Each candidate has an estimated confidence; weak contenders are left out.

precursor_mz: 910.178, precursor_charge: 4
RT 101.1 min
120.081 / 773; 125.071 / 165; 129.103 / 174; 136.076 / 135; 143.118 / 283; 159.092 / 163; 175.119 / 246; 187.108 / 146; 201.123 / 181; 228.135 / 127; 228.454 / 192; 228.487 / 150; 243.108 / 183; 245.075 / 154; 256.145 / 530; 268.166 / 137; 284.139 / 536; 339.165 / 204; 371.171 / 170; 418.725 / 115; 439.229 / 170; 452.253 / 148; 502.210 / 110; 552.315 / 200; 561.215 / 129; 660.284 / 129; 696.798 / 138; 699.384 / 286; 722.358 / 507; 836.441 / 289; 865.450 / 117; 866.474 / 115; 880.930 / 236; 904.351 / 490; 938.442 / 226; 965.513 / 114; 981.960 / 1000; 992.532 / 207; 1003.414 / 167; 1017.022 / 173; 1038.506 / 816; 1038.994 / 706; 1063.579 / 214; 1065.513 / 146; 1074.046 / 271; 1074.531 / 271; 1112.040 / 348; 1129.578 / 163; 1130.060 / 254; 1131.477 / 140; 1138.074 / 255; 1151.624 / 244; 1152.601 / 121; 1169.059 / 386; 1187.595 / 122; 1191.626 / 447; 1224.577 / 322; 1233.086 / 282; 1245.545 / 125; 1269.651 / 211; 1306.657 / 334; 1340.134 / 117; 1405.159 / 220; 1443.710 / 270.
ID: GLPWSCSVEDVQNFLSDCTIHDGAAGVHFIYTR (confidence 0.99)
Modifications: none
Formula: C161H237N43O50S2
Intensity explained: 65%
Protein's organism: Homo sapiens
Stretches of unproven order: G1-P3, W4-E9, D10-V11, C18-I20, G23-A24, G26-V27, Y31-T32
Fragment assignments: 175.119 [y1], 439.229 [y3], 552.315 [y4], 699.384 [y5], 836.441 [y6], 418.725 [y6^2+], 992.532 [y8], 1063.579 [y9], 1191.626 [y11], 1306.657 [y12], 1443.710 [y13], 722.358 [y13^2+], 880.930 [y16^2+], 938.442 [y17^2+], 981.960 [y18^2+], 1038.506 [y19^2+], 1112.040 [y20^2+], 1169.059 [y21^2+], 1233.086 [y22^2+], 1340.134 [y24^2+], 268.166 [b3], 1224.577 [y22-NH3^2+], 143.118 [a2], 187.108 [int. SV], 201.123 [int. LS], 228.135 [int. VQ], 243.108 [int. QN], 245.075 [int. ED], 256.145 [int. PW-CO], 284.139 [int. PW], 371.171 [int. PWS], 561.215 [int. PWSCS], 660.284 [int. PWSCSV], 120.081 [immonium F], 136.076 [immonium Y], 159.092 [immonium W]

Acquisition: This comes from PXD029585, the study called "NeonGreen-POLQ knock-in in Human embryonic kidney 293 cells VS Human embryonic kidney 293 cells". Taxonomy: Homo sapiens. The sample: strain: HEK-293T; material: nuclear extract; extract: mNeonGreen-Trap immunoprecipitation. Digest: trypsin. Data were collected with HCD fragmentation on Orbitrap Exploris 480.